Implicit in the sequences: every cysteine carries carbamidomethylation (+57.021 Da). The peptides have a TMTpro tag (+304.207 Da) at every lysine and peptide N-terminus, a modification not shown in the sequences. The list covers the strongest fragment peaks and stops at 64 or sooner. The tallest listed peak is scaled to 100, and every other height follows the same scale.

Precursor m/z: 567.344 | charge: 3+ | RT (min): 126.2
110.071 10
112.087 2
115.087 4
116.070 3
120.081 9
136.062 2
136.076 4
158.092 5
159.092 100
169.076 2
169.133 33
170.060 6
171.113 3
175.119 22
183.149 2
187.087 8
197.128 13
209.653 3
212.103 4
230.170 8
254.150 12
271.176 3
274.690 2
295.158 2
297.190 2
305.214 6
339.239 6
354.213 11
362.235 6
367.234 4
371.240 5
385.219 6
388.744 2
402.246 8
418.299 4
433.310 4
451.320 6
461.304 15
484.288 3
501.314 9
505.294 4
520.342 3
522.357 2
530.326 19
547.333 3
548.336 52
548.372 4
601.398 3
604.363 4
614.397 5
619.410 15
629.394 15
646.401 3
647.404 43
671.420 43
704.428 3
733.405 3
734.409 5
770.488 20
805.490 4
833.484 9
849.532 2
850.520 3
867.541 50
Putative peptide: GVSVWPVGLVGGLR
Conf.: firm
Mods: only the fixed ones
Chemical formula: C73[13C]7H131N19[15N]2O19
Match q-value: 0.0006
Source protein: Galactosylgalactosylxylosylprotein 3-beta-glucuronosyltransferase 3 (B3GAT3, O94766)
Precursor neutral mass: 1699.010 Da
Peak labels: 112.09 is imm R-17 | 158.09 is y1-17 | 159.09 is imm W | 169.13 is PV-28 internal | 171.11 is GL internal | 175.12 is y1 | 197.13 is PV internal | 254.15 is PVG internal | 271.18 is y2-17 | 305.21 is intact tag | 362.24 is b1 | 367.23 is PVGL internal | 385.22 is y4-17 | 402.25 is y4 | 433.31 is a2 | 461.30 is b2 | 484.29 is y5-17 | 501.31 is y5 | 520.34 is a3 | 530.33 is b3-18 | 548.34 is b3 | 614.40 is y6 | 619.41 is a4 | 629.39 is b4-18 | 647.40 is b4 | 671.42 is y7 | 770.49 is y8 | 805.49 is a5 | 833.48 is b5 | 850.52 is y9-17 | 867.54 is y9

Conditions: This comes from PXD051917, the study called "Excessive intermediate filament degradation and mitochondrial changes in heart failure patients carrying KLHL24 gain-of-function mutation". Species: Homo sapiens. Proteins were cut into peptides with trypsin. Instrument used: Orbitrap Exploris 480. Fragmentation used: HCD.